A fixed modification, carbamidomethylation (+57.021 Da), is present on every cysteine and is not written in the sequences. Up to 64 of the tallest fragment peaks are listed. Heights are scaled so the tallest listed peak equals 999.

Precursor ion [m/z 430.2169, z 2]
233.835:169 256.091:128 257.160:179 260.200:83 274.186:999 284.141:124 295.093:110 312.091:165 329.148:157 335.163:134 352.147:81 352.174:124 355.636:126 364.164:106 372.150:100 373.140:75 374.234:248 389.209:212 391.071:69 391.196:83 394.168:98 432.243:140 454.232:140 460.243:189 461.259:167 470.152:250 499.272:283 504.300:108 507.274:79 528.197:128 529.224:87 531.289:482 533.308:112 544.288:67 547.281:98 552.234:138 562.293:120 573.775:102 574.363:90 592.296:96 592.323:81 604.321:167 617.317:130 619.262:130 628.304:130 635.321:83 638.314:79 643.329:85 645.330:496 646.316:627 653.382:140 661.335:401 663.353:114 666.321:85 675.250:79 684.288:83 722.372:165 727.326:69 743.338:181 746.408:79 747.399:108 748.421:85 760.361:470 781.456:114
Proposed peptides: {"VNDAADVR": "confident"}
Mods: none | Monoisotopic mass: 858.4195 Da | Precursor error: -0.3 ppm | Intensity explained: 35% | Backbone bonds with an ion: 6 of 7 | Source protein: Citrate lyase beta chain/citryl-CoA lyase subunit (CCNA_03774, A0A0H3CCF9) | Location: 101-108 | Taxon: Caulobacter vibrioides | Neutral mass: 858.419 Da
Identified fragments: 274.186 y2, 389.209 y3, 460.243 y4, 531.289 y5, 646.316 y6, 760.361 y7, 329.148 b3, 257.160 y2-17, 628.304 y6-18, 743.338 y7-17, 372.150 int(NDAA)

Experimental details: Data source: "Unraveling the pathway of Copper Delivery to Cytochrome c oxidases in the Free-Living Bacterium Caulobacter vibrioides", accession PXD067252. In terms of species, the sample is from Caulobacter vibrioides NA1000. Sample details: strain: NA1000; material: whole cells. Digested with trypsin. The instrument used was timsTOF Pro.